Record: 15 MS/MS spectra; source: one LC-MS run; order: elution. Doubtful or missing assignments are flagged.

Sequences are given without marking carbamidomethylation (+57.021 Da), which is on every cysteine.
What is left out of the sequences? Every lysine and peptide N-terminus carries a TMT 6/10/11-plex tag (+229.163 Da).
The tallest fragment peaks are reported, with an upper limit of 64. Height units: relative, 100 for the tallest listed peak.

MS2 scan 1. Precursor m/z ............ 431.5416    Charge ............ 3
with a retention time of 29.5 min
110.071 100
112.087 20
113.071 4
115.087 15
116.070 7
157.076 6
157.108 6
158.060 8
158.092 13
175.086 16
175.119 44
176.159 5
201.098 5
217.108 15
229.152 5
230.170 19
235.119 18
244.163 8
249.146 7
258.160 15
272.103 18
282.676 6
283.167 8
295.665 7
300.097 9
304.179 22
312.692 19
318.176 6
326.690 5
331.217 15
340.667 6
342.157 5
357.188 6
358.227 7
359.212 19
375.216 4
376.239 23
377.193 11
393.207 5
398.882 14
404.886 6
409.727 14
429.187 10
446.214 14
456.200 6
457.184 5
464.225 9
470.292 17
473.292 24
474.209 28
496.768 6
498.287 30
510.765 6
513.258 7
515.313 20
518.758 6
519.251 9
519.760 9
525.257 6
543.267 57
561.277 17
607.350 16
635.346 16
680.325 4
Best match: no reliable match
Neutral mass: 1291.603 Da

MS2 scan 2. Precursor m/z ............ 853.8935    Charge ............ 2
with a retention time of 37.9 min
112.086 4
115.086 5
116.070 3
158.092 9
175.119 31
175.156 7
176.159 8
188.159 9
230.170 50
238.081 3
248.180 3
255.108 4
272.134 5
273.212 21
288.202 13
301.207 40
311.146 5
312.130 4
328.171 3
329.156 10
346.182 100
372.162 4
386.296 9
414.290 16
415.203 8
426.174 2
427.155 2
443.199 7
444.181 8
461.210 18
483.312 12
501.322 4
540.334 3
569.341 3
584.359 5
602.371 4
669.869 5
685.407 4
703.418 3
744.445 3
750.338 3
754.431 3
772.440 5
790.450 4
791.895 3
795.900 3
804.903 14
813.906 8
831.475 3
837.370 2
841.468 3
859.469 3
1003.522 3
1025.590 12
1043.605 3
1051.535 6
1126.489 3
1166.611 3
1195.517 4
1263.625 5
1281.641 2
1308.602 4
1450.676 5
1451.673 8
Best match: ALSTTSSST[+79.9663]TN[+0.9840]GNR, highly likely, 90%
Modifications: phosphorylation on T9 and deamidation on N11
Taxon: Homo sapiens
Neutral mass: 1705.772 Da
Ion assignments:
  175.119 y1
  346.182 y3
  461.210 y4
  301.207 b1
  414.290 b2
  501.322 b3
  602.371 b4
  703.418 b5
  790.450 b6
  158.092 y1-NH3
  272.134 y2-NH3
  328.171 y3-H2O
  329.156 y3-NH3
  443.199 y4-H2O
  444.181 y4-NH3
  1195.517 y12-H3PO4
  1308.602 y13-H3PO4
  483.312 b3-H2O
  584.359 b4-H2O
  685.407 b5-H2O
  772.440 b6-H2O
  859.469 b7-H2O
  1263.625 b11-H3PO4
  273.212 a1
  386.296 a2
  804.903 prec-H3PO4++
  112.086 imm(R-NH3)
  230.170 intact tag

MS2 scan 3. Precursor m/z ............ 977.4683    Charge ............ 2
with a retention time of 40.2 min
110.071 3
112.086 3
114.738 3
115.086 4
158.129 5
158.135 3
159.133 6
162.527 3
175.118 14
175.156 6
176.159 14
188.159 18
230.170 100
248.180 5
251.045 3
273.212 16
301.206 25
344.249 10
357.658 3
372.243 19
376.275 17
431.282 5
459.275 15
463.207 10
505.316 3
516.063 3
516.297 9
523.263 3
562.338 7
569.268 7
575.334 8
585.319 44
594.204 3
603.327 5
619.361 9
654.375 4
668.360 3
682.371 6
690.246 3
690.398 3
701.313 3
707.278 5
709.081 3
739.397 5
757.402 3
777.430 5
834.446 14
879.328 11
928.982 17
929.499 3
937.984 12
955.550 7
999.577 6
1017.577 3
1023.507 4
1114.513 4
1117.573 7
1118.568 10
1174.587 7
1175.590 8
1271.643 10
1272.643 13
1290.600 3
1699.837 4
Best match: AASGS[+79.9663]PGPGEGSAGGEK, almost certain, 99%
Modifications: phosphorylation on S5
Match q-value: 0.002
Taxon: Homo sapiens
Neutral mass: 1952.922 Da
Ion assignments:
  376.275 y1
  505.316 y2
  562.338 y3
  619.361 y4
  690.398 y5
  777.430 y6
  834.446 y7
  1117.573 y10
  1174.587 y11
  1271.643 y12
  301.206 b1
  372.243 b2
  459.275 b3
  516.297 b4
  585.319 b5-H3PO4
  682.371 b6-H3PO4
  739.397 b7-H3PO4
  273.212 a1
  344.249 a2
  431.282 a3
  230.170 intact tag
  1175.590 y11 M+1
  1272.643 y12 M+1

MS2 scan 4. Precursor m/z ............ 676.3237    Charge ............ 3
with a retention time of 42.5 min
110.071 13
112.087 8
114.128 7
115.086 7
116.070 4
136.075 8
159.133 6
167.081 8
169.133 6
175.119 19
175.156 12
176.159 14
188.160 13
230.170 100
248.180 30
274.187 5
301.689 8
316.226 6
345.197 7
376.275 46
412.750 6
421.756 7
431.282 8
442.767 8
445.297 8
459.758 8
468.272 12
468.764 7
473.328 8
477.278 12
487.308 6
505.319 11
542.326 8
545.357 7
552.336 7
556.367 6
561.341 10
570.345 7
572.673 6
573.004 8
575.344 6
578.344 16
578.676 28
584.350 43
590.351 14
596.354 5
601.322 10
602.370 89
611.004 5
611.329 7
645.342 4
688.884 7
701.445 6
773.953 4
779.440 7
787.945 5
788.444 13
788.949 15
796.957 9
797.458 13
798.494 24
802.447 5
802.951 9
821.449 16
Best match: S[+79.9663]RSVS[+79.9663]RS[+79.9663]PVPEK, about even, 50%; SRS[+79.9663]VS[+79.9663]RS[+79.9663]PVPEK, less likely, 35%
These differ only in where the modification sits.
Taxon: Homo sapiens
Neutral mass: 2025.949 Da
Ion assignments under the best match:
  376.275 y1
  505.319 y2
  602.370 y3
  301.689 y3++
  701.445 y4
  798.494 y5
  487.308 y2-H2O
  645.342 y9-H3PO4++
  542.326 b3-H3PO4
  112.087 imm(R-NH3)
  230.170 intact tag

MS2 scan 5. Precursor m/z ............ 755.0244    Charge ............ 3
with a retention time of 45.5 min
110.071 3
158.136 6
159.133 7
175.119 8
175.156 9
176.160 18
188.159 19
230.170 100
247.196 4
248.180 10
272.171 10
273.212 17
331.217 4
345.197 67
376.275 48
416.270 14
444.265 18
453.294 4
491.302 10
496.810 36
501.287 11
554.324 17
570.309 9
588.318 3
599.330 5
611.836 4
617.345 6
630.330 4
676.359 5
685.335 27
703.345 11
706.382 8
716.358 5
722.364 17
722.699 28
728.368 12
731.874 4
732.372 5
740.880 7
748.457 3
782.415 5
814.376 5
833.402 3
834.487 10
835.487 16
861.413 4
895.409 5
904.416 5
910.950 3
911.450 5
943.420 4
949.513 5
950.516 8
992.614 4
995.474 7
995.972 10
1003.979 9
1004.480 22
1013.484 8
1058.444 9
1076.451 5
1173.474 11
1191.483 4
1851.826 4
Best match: DVGS[+79.9663]DEEDDSGKDK, almost certain, 99%
Modifications: phosphorylation on S4
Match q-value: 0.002
Neutral mass: 2262.051 Da
Ion assignments:
  376.275 y1
  491.302 y2
  453.294 y4++
  992.614 y5
  496.810 y5++
  554.324 y6++
  611.836 y7++
  676.359 y8++
  740.880 y9++
  345.197 b1
  444.265 b2
  501.287 b3
  731.874 y9-H2O++
  732.372 y9-NH3++
  861.413 y12-H3PO4++
  910.950 y13-H3PO4++
  570.309 b4-H3PO4
  685.335 b5-H3PO4
  814.376 b6-H3PO4
  943.420 b7-H3PO4
  1058.444 b8-H3PO4
  1173.474 b9-H3PO4
  895.409 b13-H3PO4++
  416.270 a2
  722.364 prec-H3PO4+++
  617.345 DSGK internal
  230.170 intact tag
  722.699 prec-H3PO4+++ M+1
  911.450 y13-H3PO4++ M+1

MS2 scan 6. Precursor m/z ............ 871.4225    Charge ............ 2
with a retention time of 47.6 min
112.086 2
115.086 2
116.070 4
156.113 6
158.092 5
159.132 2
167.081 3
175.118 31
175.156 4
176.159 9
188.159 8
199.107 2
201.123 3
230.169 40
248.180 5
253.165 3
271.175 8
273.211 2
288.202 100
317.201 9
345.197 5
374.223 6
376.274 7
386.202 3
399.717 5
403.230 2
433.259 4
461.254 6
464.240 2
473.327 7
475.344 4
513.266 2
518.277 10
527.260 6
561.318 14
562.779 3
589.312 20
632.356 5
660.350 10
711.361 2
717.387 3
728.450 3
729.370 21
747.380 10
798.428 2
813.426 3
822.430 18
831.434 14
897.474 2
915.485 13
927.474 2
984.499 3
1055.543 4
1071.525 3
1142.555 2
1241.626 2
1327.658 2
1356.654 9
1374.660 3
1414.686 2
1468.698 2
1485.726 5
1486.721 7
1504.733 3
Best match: SGSGAAS[+79.9663]PTGSAVDIR, highly likely, 95%
Modifications: phosphorylation on S7
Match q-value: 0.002
Taxon: Homo sapiens
Neutral mass: 1740.830 Da
Ion assignments:
  175.118 y1
  288.202 y2
  403.230 y3
  717.387 y7
  915.485 y9
  317.201 b1
  374.223 b2
  461.254 b3
  518.277 b4
  589.312 b5
  660.350 b6
  158.092 y1-NH3
  271.175 y2-NH3
  386.202 y3-NH3
  897.474 y9-H2O
  1055.543 y11-H3PO4
  1327.658 y15-H3PO4
  729.370 b7-H3PO4
  927.474 b9-H3PO4
  984.499 b10-H3PO4
  1071.525 b11-H3PO4
  1142.555 b12-H3PO4
  1241.626 b13-H3PO4
  1356.654 b14-H3PO4
  433.259 a3
  561.318 a5
  632.356 a6
  822.430 prec-H3PO4++
  199.107 PT internal
  513.266 PTGSAV internal
  112.086 imm(R-NH3)
  230.169 intact tag

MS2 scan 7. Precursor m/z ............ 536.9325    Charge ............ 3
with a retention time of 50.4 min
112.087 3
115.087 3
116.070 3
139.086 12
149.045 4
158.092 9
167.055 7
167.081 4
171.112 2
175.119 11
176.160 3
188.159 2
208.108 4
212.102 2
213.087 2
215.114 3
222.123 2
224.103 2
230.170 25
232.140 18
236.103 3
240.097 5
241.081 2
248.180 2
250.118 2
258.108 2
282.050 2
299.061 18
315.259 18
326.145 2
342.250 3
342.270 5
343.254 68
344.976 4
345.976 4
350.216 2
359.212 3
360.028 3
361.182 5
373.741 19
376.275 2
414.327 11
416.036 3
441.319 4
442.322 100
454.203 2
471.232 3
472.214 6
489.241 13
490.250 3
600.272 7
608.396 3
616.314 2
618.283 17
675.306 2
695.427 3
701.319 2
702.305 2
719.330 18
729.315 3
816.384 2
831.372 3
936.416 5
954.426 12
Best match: IVPSS[+79.9663]PTEQEGR, more likely than not, 70%; IVPS[+79.9663]SPTEQEGR, less likely, 25%
These differ only in where the modification sits.
Taxon: Homo sapiens
Neutral mass: 1607.776 Da
Ion assignments under the best match:
  175.119 y1
  232.140 y2
  361.182 y3
  489.241 y4
  618.283 y5
  719.330 y6
  816.384 y7
  343.254 b1
  442.322 b2
  158.092 y1-NH3
  215.114 y2-NH3
  471.232 y4-H2O
  472.214 y4-NH3
  600.272 y5-H2O
  701.319 y6-H2O
  702.305 y6-NH3
  608.396 b4-H2O
  695.427 b5-H3PO4
  315.259 a1
  414.327 a2
  240.097 EQ-H2O internal
  258.108 EQ internal
  112.087 imm(R-NH3)
  230.170 intact tag

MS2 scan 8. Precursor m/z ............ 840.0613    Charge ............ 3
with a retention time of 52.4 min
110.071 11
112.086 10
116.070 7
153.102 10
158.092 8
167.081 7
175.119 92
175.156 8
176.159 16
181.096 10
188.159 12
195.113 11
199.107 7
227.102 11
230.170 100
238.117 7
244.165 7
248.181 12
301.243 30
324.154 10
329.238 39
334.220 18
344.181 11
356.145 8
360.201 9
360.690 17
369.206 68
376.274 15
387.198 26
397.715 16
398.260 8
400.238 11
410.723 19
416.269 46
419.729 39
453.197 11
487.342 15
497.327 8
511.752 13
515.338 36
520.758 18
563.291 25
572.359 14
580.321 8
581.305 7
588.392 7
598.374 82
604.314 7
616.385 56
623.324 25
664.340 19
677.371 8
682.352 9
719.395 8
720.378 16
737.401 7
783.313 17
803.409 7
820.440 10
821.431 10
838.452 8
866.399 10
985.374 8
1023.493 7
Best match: VSVTPPEES[+79.9663]QN[+0.9840]SDTPPRPDR, about even, 45%; VSVTPPEES[+79.9663]QNSDTPPRPDR at M+1, less likely, 20%; VSVTPPEESQNSDT[+79.9663]PPRPDR at M+1, less likely, 10%; VSVTPPEESQNS[+79.9663]DTPPRPDR at M+1, less likely, 5%
Taxon: Homo sapiens
Neutral mass: 2517.162 Da
Ion assignments under the best match:
  175.119 y1
  387.198 y3
  737.401 y6
  369.206 y6++
  838.452 y7
  419.729 y7++
  520.758 y9++
  329.238 b1
  416.269 b2
  515.338 b3
  616.385 b4
  158.092 y1-NH3
  623.324 y5-NH3
  719.395 y6-H2O
  720.378 y6-NH3
  360.201 y6-H2O++
  360.690 y6-NH3++
  820.440 y7-H2O
  821.431 y7-NH3
  410.723 y7-H2O++
  511.752 y9-H2O++
  398.260 b2-H2O
  497.327 b3-H2O
  598.374 b4-H2O
  301.243 a1
  487.342 a3
  588.392 a4
  181.096 TP-H2O internal
  195.113 PP internal
  199.107 TP internal
  227.102 PE internal
  324.154 PPE internal
  356.145 PEE internal
  453.197 PPEE internal
  563.291 PPRPD internal
  112.086 imm(R-NH3)
  230.170 intact tag

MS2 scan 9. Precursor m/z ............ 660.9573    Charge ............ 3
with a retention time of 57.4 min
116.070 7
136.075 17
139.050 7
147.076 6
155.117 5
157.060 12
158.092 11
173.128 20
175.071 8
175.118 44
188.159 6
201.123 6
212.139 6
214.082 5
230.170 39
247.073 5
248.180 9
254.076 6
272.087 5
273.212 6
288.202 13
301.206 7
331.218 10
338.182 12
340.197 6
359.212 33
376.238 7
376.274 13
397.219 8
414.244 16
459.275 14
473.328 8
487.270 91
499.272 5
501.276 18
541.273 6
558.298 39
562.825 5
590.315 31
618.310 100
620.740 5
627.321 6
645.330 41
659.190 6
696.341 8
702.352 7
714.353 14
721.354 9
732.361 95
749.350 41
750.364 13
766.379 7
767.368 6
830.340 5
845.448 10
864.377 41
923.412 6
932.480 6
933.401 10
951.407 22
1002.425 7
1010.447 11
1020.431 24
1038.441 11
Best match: EQMMNSSISSGSGS[+79.9663]LR at M+1, more likely than not, 75%
Neutral mass: 1979.850 Da (M+1 peak)
Ion assignments:
  175.118 y1
  288.202 y2
  830.340 y8
  359.212 b1
  487.270 b2
  618.310 b3
  749.350 b4
  158.092 y1-NH3
  414.244 y4-H3PO4
  501.276 y5-H3PO4
  558.298 y6-H3PO4
  645.330 y7-H3PO4
  732.361 y8-H3PO4
  845.448 y9-H3PO4
  932.480 y10-H3PO4
  933.401 b6-NH3
  1020.431 b7-NH3
  331.218 a1
  459.275 a2
  590.315 a3
  721.354 a4
  147.076 SS-CO internal
  157.060 SS-H2O internal
  173.128 SI-CO internal
  175.071 SS internal
  201.123 SI internal
  230.170 intact tag

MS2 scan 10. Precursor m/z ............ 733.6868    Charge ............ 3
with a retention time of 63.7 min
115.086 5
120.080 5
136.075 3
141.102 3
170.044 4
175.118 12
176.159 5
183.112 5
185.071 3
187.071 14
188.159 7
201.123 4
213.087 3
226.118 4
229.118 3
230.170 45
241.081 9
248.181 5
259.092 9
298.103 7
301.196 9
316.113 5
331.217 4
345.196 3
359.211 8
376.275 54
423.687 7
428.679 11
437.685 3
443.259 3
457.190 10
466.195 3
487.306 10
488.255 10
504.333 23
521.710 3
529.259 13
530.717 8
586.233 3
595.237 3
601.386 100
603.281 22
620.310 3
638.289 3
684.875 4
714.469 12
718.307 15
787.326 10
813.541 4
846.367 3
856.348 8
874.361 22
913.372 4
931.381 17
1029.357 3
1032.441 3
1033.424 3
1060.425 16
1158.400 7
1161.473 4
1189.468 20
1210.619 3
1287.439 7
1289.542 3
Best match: EEDDS[+79.9663]SGEEVVIPQK, more likely than not, 75%; EEDDSS[+79.9663]GEEVVIPQK, less likely, 20%
These differ only in where the modification sits.
Taxon: Homo sapiens
Neutral mass: 2198.039 Da
Ion assignments under the best match:
  376.275 y1
  504.333 y2
  601.386 y3
  301.196 y3++
  714.469 y4
  813.541 y5
  359.211 b1
  488.255 b2
  603.281 b3
  718.307 b4
  1029.357 b7
  1158.400 b8
  1287.439 b9
  487.306 y2-NH3
  787.326 b5-H3PO4
  874.361 b6-H3PO4
  931.381 b7-H3PO4
  1060.425 b8-H3PO4
  1189.468 b9-H3PO4
  331.217 a1
  187.071 GE internal
  201.123 EV-CO internal
  226.118 PQ internal
  229.118 EV internal
  241.081 EE-H2O internal
  259.092 EE internal
  298.103 GEE-H2O internal
  316.113 GEE internal
  230.170 intact tag

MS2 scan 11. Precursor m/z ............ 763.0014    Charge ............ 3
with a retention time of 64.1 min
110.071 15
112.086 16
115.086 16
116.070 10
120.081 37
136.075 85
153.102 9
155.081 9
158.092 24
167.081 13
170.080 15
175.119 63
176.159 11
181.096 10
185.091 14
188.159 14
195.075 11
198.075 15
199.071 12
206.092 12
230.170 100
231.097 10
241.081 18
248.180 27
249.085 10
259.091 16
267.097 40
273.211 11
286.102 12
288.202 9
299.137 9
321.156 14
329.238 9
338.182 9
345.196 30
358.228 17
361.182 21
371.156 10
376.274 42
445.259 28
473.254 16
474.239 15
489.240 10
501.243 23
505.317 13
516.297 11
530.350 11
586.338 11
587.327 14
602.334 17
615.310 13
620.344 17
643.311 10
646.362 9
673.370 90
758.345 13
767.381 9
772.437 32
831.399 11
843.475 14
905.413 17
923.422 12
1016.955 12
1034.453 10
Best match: SQIDVALSQDS[+79.9663]T[+79.9663]YQGER at M+1, less likely, 20%; SQIDVALSQDS[+79.9663]TY[+79.9663]QGER at M+1, less likely, 15%; SQIDVALS[+79.9663]QDS[+79.9663]TYQGER at M+1, less likely, 15%; SQIDVALSQDST[+79.9663]Y[+79.9663]QGER at M+1, less likely, 10%
These differ only in where the modification sits.
Neutral mass: 2285.982 Da (M+1 peak)
Ion assignments under the best match:
  175.119 y1
  361.182 y3
  181.096 y3++
  489.240 y4
  445.259 b2
  673.370 b4
  772.437 b5
  843.475 b6
  158.092 y1-NH3
  530.350 a3
  112.086 imm(R-NH3)
  136.075 imm(Y)
  230.170 intact tag

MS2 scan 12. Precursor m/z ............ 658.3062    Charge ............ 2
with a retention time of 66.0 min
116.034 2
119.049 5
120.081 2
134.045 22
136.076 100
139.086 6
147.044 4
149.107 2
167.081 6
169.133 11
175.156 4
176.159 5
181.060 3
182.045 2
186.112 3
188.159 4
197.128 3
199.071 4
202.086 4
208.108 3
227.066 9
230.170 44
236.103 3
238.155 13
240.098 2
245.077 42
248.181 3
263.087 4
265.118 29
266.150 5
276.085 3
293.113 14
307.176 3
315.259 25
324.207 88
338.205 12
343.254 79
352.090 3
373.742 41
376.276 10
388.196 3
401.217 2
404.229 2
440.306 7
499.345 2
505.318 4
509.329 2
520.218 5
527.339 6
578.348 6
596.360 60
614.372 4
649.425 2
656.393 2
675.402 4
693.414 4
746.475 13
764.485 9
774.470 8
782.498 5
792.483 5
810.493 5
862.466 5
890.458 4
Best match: LPSS[+79.9663]PVYED, more likely than not, 80%; LPSSPVY[+79.9663]ED, less likely, 15%
These differ only in where the modification sits.
Taxon: Homo sapiens
Neutral mass: 1314.598 Da
Ion assignments under the best match:
  134.045 y1
  263.087 y2
  343.254 b1
  440.306 b2
  527.339 b3
  890.458 b6
  116.034 y1-H2O
  245.077 y2-H2O
  509.329 b3-H2O
  596.360 b4-H3PO4
  693.414 b5-H3PO4
  792.483 b6-H3PO4
  315.259 a1
  499.345 a3
  862.466 a6
  169.133 PV-CO internal
  197.128 PV internal
  265.118 YE-CO internal
  293.113 YE internal
  352.090 PSS[+79.9663] internal
  136.076 imm(Y)
  230.170 intact tag

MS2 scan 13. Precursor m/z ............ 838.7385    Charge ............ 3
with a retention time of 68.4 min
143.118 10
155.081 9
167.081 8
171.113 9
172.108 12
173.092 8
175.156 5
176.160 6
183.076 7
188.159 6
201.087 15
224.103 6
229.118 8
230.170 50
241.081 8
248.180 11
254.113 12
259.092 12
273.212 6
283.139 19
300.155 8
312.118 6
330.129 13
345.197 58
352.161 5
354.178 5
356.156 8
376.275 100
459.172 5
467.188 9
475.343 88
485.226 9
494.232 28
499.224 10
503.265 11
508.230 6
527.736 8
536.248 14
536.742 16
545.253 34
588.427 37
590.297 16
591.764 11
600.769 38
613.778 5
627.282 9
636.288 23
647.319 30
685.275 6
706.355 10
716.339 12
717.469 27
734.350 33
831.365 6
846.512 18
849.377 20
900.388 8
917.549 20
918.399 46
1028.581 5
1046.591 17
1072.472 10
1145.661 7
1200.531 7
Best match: N[+0.9840]GTSGSDS[+79.9663]PGQAVEAEEIVK, highly likely, 90%
Modifications: deamidation on N1 and phosphorylation on S8
Taxon: Homo sapiens
Neutral mass: 2513.194 Da
Ion assignments:
  376.275 y1
  475.343 y2
  588.427 y3
  717.469 y4
  846.512 y5
  917.549 y6
  1046.591 y7
  1145.661 y8
  345.197 b1
  503.265 b3
  590.297 b4
  647.319 b5
  734.350 b6
  849.377 b7
  1028.581 y7-H2O
  716.339 b6-H2O
  831.365 b7-H2O
  918.399 b8-H3PO4
  1072.472 b10-H3PO4
  1200.531 b11-H3PO4
  706.355 a6
  143.118 AV-CO internal
  155.081 PG internal
  171.113 AV internal
  173.092 EA-CO internal
  183.076 EA-H2O internal
  201.087 EA internal
  229.118 VE internal
  241.081 EE-H2O internal
  259.092 EE internal
  283.139 PGQ internal
  300.155 AVE internal
  312.118 EAE-H2O internal
  330.129 EAE internal
  354.178 PGQA internal
  459.172 EAEE internal
  230.170 intact tag

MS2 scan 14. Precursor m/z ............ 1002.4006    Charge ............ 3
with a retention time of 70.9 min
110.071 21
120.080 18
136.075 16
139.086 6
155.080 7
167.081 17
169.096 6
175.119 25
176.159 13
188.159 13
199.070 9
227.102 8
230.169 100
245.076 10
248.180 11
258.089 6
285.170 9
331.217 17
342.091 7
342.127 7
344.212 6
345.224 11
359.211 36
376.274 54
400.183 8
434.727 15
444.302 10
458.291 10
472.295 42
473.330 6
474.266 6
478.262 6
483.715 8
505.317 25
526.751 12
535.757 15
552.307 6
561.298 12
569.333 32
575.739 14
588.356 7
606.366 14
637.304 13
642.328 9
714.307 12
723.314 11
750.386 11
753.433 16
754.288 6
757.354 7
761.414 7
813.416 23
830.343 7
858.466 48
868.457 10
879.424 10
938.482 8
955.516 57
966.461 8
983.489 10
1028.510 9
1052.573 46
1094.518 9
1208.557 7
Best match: NRS[+79.9663]PSDSDMEDY[+79.9663]S[+79.9663]PPPSLSEVAR, more likely than not, 80%; NRS[+79.9663]PSDS[+79.9663]DMEDYS[+79.9663]PPPSLSEVAR, less likely, 10%
These differ only in where the modification sits.
Taxon: Homo sapiens
Neutral mass: 3004.180 Da
Ion assignments under the best match:
  175.119 y1
  345.224 y3
  474.266 y4
  561.298 y5
  761.414 y7
  858.466 y8
  955.516 y9
  478.262 y9++
  1052.573 y10
  344.212 b1
  483.715 b6++
  569.333 b3-H3PO4
  285.170 b3-H3PO4++
  434.727 b6-H3PO4++
  535.757 b8-H3PO4++
  575.739 b8-H2O++
  723.314 b11-H3PO4++
  136.075 imm(Y)
  230.169 intact tag

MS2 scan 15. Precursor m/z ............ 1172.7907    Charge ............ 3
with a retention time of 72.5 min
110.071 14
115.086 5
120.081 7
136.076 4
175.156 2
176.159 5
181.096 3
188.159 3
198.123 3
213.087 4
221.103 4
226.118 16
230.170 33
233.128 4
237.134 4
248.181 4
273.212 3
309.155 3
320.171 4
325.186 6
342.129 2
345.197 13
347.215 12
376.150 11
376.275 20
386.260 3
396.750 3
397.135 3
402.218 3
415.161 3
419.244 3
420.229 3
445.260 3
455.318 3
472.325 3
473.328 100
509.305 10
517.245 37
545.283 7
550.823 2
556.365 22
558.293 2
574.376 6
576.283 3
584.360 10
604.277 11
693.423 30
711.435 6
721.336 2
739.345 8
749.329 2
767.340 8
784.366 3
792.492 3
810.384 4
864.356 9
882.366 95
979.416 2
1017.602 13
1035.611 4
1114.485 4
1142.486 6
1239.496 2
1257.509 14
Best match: none found
Neutral mass: 3515.350 Da

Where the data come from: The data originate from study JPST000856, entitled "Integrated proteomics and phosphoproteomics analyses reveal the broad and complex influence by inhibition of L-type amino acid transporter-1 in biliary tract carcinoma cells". Taxon: Homo sapiens. The sample: strain: KKU-213; material: biliary tract cancer cells; extract: IMAC phosphopeptide enrichment. Cleaved with trypsin. Acquisition instrument: Q Exactive.